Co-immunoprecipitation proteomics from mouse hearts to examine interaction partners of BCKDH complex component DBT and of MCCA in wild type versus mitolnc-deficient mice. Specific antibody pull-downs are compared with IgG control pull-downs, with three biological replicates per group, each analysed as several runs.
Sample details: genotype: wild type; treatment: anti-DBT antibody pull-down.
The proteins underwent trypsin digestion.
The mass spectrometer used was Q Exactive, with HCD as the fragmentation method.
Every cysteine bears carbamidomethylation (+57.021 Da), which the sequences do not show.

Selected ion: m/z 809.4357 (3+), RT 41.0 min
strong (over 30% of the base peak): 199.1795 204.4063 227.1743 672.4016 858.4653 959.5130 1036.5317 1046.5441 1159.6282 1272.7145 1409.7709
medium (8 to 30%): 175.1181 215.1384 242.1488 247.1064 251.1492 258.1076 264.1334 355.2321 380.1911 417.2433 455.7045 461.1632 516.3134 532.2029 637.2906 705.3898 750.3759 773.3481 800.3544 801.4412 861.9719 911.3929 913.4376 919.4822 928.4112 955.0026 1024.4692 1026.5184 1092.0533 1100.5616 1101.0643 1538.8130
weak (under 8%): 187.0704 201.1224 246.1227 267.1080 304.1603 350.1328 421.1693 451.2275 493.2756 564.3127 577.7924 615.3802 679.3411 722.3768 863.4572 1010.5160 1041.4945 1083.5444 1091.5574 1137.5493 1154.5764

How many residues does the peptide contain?
Length: 22 residues.

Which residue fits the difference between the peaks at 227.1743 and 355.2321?
The two peaks differ by 128.0578; this matches glutamine (Q), residue mass 128.0586.

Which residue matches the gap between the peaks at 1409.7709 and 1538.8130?
The distance between the peaks is 129.0421, which fits the residue mass of glutamate (E), 129.0426.

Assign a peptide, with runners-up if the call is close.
{"LLQYADALEHLLSTGQ[Deamidated]GVVLER": "99%"}

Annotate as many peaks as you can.
y1 (175.1181); internal AD (187.0704); a2 (199.1795); internal LS (201.1224); b2 (227.1743); internal LQ (242.1488); internal HL (251.1492); internal ADA (258.1076); internal EH (267.1080); y2 (304.1603); internal YAD (350.1328); b3 (355.2321); internal LEH (380.1911); y3 (417.2433); internal YADA (421.1693); internal ALEH (451.2275); internal LEHL (493.2756); y4 (516.3134); b10^2 (577.7924); y5 (615.3802); y6 (672.4016); y13^2 (705.3898); y7 (801.4412); y8 (858.4653); y16^2 (861.9719); y17^2 (919.4822); y18^2 (955.0026); y9 (959.5130); y19^2 (1036.5317); y10 (1046.5441); y20-H2O^2 (1091.5574); y20-NH3^2 (1092.0533); y20^2 (1100.5616); y20^2 isotope (1101.0643); b10-NH3 (1137.5493); b10 (1154.5764); y11 (1159.6282); y12 (1272.7145); y13 (1409.7709); y14 (1538.8130)

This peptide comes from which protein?
NADH dehydrogenase [ubiquinone] 1 alpha subcomplex subunit 10, mitochondrial (Ndufa10, Q99LC3), residues 140 to 161.